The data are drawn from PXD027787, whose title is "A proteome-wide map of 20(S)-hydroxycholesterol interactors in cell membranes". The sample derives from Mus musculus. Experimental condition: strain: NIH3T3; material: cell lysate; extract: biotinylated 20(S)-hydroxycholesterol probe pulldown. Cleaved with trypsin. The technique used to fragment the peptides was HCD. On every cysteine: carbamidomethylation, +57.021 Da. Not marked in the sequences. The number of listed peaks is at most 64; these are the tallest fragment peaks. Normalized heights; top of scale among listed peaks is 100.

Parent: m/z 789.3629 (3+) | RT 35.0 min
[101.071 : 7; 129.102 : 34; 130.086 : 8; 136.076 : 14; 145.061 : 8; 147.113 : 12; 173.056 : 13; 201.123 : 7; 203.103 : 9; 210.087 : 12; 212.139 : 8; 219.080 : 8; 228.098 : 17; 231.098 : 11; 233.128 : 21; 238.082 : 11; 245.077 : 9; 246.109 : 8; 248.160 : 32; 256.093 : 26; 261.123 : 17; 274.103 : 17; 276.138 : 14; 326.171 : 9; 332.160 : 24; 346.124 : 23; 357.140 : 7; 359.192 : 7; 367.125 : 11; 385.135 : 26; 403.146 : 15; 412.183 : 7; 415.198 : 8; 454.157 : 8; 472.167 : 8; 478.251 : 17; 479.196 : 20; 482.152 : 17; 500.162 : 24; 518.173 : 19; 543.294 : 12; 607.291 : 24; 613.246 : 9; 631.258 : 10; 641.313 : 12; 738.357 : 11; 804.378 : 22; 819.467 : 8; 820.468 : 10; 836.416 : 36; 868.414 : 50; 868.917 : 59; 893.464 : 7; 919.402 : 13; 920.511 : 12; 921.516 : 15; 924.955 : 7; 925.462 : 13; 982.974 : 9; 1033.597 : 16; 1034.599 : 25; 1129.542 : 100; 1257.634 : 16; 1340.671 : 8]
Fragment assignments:
mz,ion
147.113,y1
248.160,y2
478.251,y4
641.313,y5
804.378,y6
919.402,y7
1129.542,y9
1257.634,y10
738.357,y12 2+
868.414,y14 2+
924.955,y15 2+
173.056,b2
274.103,b3
403.146,b4
518.173,b5
631.258,b6
129.102,y1-H2O
130.086,y1-NH3
359.192,y3-H2O
1340.671,y11-CH4SO
836.416,y14-CH4SO 2+
256.093,b3-H2O
385.135,b4-H2O
500.162,b5-H2O
613.246,b6-H2O
145.061,a2
246.109,a3
203.103,TE-CO internal
219.080,AM(+15.99) internal
231.098,TE internal
233.128,PY-CO internal
245.077,ED internal
261.123,PY internal
276.138,M(+15.99)K internal
326.171,DLP internal
332.160,PYA internal
346.124,TED internal
479.196,PYAM(+15.99) internal
607.291,PYAM(+15.99)K internal
136.076,immonium Y
868.917,y14 2+ iso1
925.462,y15 2+ iso1
Ranked matches:
- N(+0.98)GTEDLPYAM(+15.99)KPIDYYTETK (99%)
Formula: C105H156N22O38S; Theoretical neutral mass: 2365.0672 Da; Error: -0.1 ppm; Explained intensity: 78%; Bonds covered: 14 of 19; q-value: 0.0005; Species: Mus musculus; Observed mass: 2365.067 Da